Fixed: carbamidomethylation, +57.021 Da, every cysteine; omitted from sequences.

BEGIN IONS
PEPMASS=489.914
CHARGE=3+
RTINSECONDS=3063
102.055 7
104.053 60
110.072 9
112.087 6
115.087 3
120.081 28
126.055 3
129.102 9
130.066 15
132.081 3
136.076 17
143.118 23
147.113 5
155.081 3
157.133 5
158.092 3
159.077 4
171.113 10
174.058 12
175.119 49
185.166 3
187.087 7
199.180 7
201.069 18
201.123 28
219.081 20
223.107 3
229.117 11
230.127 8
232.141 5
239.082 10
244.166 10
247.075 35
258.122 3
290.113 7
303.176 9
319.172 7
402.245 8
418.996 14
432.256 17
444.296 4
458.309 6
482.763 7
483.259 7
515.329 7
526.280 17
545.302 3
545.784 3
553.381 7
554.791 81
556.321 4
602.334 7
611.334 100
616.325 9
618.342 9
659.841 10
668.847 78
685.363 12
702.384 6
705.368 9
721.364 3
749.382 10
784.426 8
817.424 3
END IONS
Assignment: MDLGSYVEELRR
Estimated probability: 0.99
Mods: none
Formula: C62H102N18O21S
Monoisotopic mass: 1466.7188 Da
Share of listed intensity explained: 66%
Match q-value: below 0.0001
Protein: Uncharacterized protein (FRAAL3216, Q0RKU5)
Residues whose order the peaks leave open: Y6-V7, E8-R11
Interpreted peaks:
175.119  y_1
702.384  y_5
482.763  y_7++
526.280  y_8++
554.791  y_9++
611.334  y_10++
668.847  y_11++
247.075  b_2
158.092  y_1-NH3
556.321  y_4-NH3
685.363  y_5-NH3
784.426  y_6-NH3
545.784  y_9-H2O++
602.334  y_10-H2O++
659.841  y_11-H2O++
219.081  a_2
143.118  internal LG-CO
171.113  internal LG
201.123  internal DL-CO
229.117  internal DL
102.055  immonium E
104.053  immonium M
112.087  immonium R-NH3
136.076  immonium Y

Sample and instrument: Biological source: Frankia alni ACN14a. The sample: strain: ACN14a. Proteins were digested with trypsin. Acquisition was done on Q Exactive.